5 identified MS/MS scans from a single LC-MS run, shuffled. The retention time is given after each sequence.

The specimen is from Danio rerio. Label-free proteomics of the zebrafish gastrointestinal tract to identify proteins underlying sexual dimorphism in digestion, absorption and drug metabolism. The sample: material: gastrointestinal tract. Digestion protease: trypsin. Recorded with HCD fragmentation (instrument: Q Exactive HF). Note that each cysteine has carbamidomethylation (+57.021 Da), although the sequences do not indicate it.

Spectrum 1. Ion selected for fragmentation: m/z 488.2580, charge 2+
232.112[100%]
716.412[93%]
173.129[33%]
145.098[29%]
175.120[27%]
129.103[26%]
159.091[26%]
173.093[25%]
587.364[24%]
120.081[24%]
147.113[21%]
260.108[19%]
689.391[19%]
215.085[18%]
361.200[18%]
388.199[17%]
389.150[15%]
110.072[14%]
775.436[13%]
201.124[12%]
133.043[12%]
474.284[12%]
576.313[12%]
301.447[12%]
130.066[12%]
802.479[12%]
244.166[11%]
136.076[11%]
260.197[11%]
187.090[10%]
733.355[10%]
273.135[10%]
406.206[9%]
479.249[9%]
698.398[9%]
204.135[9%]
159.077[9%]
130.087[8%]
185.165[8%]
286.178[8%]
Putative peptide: CVELLWR (confidence 99%)
Fragment ions:
232.112[100%] a2
716.412[93%] y5
173.129[33%] unknown
145.098[29%] unknown
175.120[27%] y1
129.103[26%] unknown
159.091[26%] imm. W
173.093[25%] unknown
587.364[24%] y4
120.081[24%] unknown
147.113[21%] unknown
260.108[19%] b2
689.391[19%] unknown
215.085[18%] unknown
361.200[18%] y2
388.199[17%] unknown
389.150[15%] b3
110.072[14%] unknown
775.436[13%] unknown
201.124[12%] unknown
133.043[12%] a1
474.284[12%] y3
576.313[12%] unknown
301.447[12%] unknown
130.066[12%] unknown
802.479[12%] unknown
244.166[11%] unknown
136.076[11%] unknown
260.197[11%] unknown
187.090[10%] unknown
733.355[10%] unknown
273.135[10%] unknown
406.206[9%] unknown
479.249[9%] parent-H2O++
698.398[9%] y5-H2O
204.135[9%] unknown
159.077[9%] unknown
130.087[8%] unknown
185.165[8%] unknown
286.178[8%] unknown
RT: 56.1 min

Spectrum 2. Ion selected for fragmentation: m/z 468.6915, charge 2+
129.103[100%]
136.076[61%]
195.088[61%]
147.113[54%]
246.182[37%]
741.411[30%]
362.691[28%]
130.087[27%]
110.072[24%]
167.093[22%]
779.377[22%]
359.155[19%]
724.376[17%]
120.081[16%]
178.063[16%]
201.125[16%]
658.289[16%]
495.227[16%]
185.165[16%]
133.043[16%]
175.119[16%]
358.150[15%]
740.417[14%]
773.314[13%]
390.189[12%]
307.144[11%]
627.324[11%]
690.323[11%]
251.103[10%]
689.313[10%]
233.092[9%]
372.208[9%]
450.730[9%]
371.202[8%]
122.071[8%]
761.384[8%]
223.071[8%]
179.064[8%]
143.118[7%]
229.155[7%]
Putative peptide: YDYSTCK (confidence 99%)
Fragment ions:
129.103[100%] y1-H2O
136.076[61%] imm. Y
195.088[61%] unknown
147.113[54%] y1
246.182[37%] unknown
741.411[30%] unknown
362.691[28%] unknown
130.087[27%] y1-NH3
110.072[24%] unknown
167.093[22%] unknown
779.377[22%] unknown
359.155[19%] unknown
724.376[17%] unknown
120.081[16%] unknown
178.063[16%] unknown
201.125[16%] unknown
658.289[16%] y5
495.227[16%] y4
185.165[16%] unknown
133.043[16%] imm. C(cam)
175.119[16%] unknown
358.150[15%] unknown
740.417[14%] unknown
773.314[13%] y6
390.189[12%] unknown
307.144[11%] y2
627.324[11%] unknown
690.323[11%] unknown
251.103[10%] a2
689.313[10%] unknown
233.092[9%] unknown
372.208[9%] unknown
450.730[9%] unknown
371.202[8%] unknown
122.071[8%] unknown
761.384[8%] unknown
223.071[8%] unknown
179.064[8%] unknown
143.118[7%] unknown
229.155[7%] unknown
RT: 10.3 min

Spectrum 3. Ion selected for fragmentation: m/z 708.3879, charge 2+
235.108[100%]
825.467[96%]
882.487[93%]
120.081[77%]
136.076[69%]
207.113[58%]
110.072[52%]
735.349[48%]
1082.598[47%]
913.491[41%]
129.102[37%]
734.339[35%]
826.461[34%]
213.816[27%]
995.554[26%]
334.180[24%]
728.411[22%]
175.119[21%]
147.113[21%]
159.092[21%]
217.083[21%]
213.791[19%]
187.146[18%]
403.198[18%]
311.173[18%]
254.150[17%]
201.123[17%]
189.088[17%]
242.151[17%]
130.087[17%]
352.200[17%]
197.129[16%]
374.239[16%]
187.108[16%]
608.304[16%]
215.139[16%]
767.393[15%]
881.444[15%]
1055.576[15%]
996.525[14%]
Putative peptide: AYVSLGPPWAGVAK (confidence 99%)
Fragment ions:
235.108[100%] b2
825.467[96%] y8
882.487[93%] y9
120.081[77%] unknown
136.076[69%] imm. Y
207.113[58%] a2
110.072[52%] unknown
735.349[48%] unknown
1082.598[47%] y11
913.491[41%] unknown
129.102[37%] y1-H2O
734.339[35%] unknown
826.461[34%] unknown
213.816[27%] unknown
995.554[26%] y10
334.180[24%] b3
728.411[22%] y7
175.119[21%] unknown
147.113[21%] y1
159.092[21%] imm. W
217.083[21%] unknown
213.791[19%] unknown
187.146[18%] unknown
403.198[18%] b4-H2O
311.173[18%] unknown
254.150[17%] unknown
201.123[17%] y2-NH3
189.088[17%] unknown
242.151[17%] unknown
130.087[17%] y1-NH3
352.200[17%] unknown
197.129[16%] unknown
374.239[16%] y4
187.108[16%] internal VS
608.304[16%] unknown
215.139[16%] unknown
767.393[15%] unknown
881.444[15%] unknown
1055.576[15%] unknown
996.525[14%] unknown
RT: 67.5 min

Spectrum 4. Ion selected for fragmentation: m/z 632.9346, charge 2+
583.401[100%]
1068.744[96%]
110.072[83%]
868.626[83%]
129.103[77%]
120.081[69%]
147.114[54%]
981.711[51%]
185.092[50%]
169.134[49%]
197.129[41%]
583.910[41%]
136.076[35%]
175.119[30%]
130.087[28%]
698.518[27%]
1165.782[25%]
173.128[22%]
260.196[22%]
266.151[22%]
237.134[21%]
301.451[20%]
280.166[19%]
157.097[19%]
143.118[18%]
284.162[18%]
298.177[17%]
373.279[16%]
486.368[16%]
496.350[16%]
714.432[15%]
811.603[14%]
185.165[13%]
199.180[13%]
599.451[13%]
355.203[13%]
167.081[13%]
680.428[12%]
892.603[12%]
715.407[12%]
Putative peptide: VPSLGLVLLLLK (confidence 99%)
Fragment ions:
583.401[100%] y11++
1068.744[96%] y10
110.072[83%] unknown
868.626[83%] y8
129.103[77%] y1-H2O
120.081[69%] unknown
147.114[54%] y1
981.711[51%] y9
185.092[50%] internal PS
169.134[49%] a2
197.129[41%] b2
583.910[41%] unknown
136.076[35%] unknown
175.119[30%] unknown
130.087[28%] y1-NH3
698.518[27%] y6
1165.782[25%] unknown
173.128[22%] unknown
260.196[22%] y2
266.151[22%] b3-H2O
237.134[21%] unknown
301.451[20%] unknown
280.166[19%] internal PSL-H2O
157.097[19%] internal PS-CO
143.118[18%] unknown
284.162[18%] b3
298.177[17%] internal PSL
373.279[16%] y3
486.368[16%] y4
496.350[16%] unknown
714.432[15%] unknown
811.603[14%] y7
185.165[13%] unknown
199.180[13%] unknown
599.451[13%] y5
355.203[13%] unknown
167.081[13%] internal PS-H2O
680.428[12%] unknown
892.603[12%] unknown
715.407[12%] unknown
RT: 77.1 min

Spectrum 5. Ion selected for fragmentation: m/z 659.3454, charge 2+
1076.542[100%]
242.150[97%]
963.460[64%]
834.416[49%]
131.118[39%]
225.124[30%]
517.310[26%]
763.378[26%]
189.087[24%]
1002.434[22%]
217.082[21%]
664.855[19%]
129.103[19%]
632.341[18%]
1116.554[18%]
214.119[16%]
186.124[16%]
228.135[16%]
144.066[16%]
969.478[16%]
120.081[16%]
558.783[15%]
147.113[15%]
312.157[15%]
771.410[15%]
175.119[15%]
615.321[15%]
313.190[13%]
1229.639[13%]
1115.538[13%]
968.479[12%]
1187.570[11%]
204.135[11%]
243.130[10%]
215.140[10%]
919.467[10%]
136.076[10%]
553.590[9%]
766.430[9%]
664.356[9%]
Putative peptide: LQIEAMDLQTR (confidence 99%)
Fragment ions:
1076.542[100%] y9
242.150[97%] b2
963.460[64%] y8
834.416[49%] y7
131.118[39%] unknown
225.124[30%] b2-NH3
517.310[26%] y4
763.378[26%] y6
189.087[24%] unknown
1002.434[22%] unknown
217.082[21%] unknown
664.855[19%] unknown
129.103[19%] unknown
632.341[18%] y5
1116.554[18%] unknown
214.119[16%] unknown
186.124[16%] unknown
228.135[16%] unknown
144.066[16%] unknown
969.478[16%] unknown
120.081[16%] unknown
558.783[15%] unknown
147.113[15%] unknown
312.157[15%] unknown
771.410[15%] unknown
175.119[15%] y1
615.321[15%] unknown
313.190[13%] unknown
1229.639[13%] unknown
1115.538[13%] unknown
968.479[12%] unknown
1187.570[11%] y10-NH3
204.135[11%] unknown
243.130[10%] unknown
215.140[10%] unknown
919.467[10%] unknown
136.076[10%] unknown
553.590[9%] unknown
766.430[9%] unknown
664.356[9%] unknown
RT: 51.5 min